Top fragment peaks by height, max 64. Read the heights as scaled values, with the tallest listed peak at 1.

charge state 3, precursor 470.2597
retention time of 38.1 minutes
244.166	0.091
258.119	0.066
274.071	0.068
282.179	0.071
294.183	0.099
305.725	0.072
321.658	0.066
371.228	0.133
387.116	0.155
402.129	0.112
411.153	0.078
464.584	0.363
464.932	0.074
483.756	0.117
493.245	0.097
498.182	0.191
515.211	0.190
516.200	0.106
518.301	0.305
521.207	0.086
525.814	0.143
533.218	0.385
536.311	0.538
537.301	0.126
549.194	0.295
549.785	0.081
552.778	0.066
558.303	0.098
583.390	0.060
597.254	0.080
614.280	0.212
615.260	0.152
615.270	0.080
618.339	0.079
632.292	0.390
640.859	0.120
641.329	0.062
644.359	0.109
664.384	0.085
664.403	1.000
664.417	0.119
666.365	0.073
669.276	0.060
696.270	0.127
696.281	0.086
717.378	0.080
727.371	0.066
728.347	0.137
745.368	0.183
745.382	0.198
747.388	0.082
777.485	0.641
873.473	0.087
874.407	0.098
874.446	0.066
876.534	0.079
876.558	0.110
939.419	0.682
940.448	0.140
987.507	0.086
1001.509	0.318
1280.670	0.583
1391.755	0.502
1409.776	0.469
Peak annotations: y2 at 294.18; int(IKE) at 371.23; precursor-17^3 at 464.58; b9-17^2 at 493.25; b5-18 at 515.21; b5-17 at 516.20; y4-18 at 518.30; y9^2 at 525.81; b5 at 533.22; y4 at 536.31; b10-17^2 at 549.79; b10^2 at 558.30; b6-18 at 614.28; b6-17 at 615.26; b6 at 632.29; y5 at 664.40; a7 at 717.38; b7-18 at 727.37; b7-17 at 728.35; b7 at 745.37; y6 at 777.49; b8 at 873.47; y7 at 876.56; y11 at 1280.67
Sequence: KDDSSVIKEIFK
How sure: 99%
Mods: none | Molecular formula: C63H105N15O21 | Error: -2.6 ppm | Matched intensity: 52% | Observed mass: 1407.757 Da

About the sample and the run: Sample organism: Chryseobacterium nematophagum. Conditions of this sample: material: culture supernatant (secreted proteins); time: overnight culture; extract: TCA precipitation. The protein sample was treated with trypsin for digestion. Run on timsTOF HT.